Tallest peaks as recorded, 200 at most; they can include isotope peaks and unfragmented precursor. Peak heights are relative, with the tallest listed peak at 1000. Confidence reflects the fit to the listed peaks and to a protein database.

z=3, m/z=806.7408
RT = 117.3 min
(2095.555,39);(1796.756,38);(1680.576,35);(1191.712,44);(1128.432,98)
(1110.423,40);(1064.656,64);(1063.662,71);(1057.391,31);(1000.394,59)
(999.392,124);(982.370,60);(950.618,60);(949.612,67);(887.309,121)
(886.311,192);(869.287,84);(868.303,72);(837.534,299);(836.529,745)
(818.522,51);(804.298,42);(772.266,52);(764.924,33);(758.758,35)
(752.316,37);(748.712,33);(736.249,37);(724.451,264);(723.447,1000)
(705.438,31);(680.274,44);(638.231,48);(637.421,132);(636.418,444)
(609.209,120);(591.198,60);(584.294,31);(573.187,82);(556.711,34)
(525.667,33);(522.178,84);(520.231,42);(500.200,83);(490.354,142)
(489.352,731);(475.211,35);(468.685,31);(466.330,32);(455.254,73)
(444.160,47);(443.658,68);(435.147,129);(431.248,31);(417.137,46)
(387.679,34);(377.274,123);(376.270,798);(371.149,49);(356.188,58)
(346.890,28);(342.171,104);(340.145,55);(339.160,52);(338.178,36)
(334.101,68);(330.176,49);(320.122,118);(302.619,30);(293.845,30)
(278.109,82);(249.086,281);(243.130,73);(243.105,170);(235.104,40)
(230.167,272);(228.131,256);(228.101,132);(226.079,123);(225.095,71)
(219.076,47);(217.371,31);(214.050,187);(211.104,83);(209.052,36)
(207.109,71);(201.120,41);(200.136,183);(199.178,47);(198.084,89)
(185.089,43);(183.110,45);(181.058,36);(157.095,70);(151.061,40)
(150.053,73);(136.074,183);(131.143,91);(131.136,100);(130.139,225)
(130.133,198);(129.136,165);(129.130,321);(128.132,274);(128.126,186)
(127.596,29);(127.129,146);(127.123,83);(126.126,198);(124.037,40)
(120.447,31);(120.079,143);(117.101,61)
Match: TM[Oxidation]ADSSYNLEVQNILSFLK[TMT6plex] - firm, 99%
PTMs: oxidation on M2 and a TMT 6/10/11-plex tag on K19 | Chemical formula: C104[13C]4H173N24[15N]O35S | Error: -14.3 ppm | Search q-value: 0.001 | From protein: Fermitin family homolog 2 (Fermt2, Q8CIB5) | Residues: 479-497 | Observed mass: 2417.201 Da | Residues the ladder does not order: T1-M2
Annotation: immonium F 120.08 | tag reporter 126.13 | tag reporter 127.12 | tag reporter 127.13 | tag reporter 128.13 | tag reporter 128.13 | tag reporter 129.13 | tag reporter 129.14 | tag reporter 130.13 | tag reporter 130.14 | tag reporter 131.14 | tag reporter 131.14 | immonium Y 136.07 | LS-H2O internal 183.11 | b2-CH4SO 185.09 | NL-CO internal 200.14 | LS internal 201.12 | SF-CO internal 207.11 | M[Oxidation]A internal 219.08 | NL internal 228.13 | whole tag 230.17 | SF internal 235.10 | QN internal 243.11 | LE internal 243.13 | b2 249.09 | YN internal 278.11 | b3 320.12 | M[Oxidation]AD internal 334.10 | VQN internal 342.17 | QNI internal 356.19 | b4-CH4SO 371.15 | y1 376.27 | y1 13C 377.27 | b4-H2O 417.14 | b4 435.15 | VQNI internal 455.25 | y2 489.35 | y2 13C 490.35 | YNLE internal 520.23 | b5 522.18 | b6-H2O 591.20 | b6 609.21 | y3 636.42 | y3 13C 637.42 | y4-H2O 705.44 | y4 723.45 | y4 13C 724.45 | b7 772.27 | y5-H2O 818.52 | y5 836.53 | y5 13C 837.53 | b8-H2O 868.30 | b8-NH3 869.29 | b8 886.31 | b8 13C 887.31 | y6 949.61 | y6 13C 950.62 | b9-NH3 982.37 | b9 999.39 | b9 13C 1000.39 | y7 1063.66 | y7 13C 1064.66 | b10-H2O 1110.42 | b10 1128.43 | y8 1191.71

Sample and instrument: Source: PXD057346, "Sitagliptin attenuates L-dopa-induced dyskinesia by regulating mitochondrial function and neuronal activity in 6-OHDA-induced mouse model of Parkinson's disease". The specimen is from Mus musculus. Protein cleavage by trypsin. Precursors were fragmented using HCD; instrument: Orbitrap Exploris 240.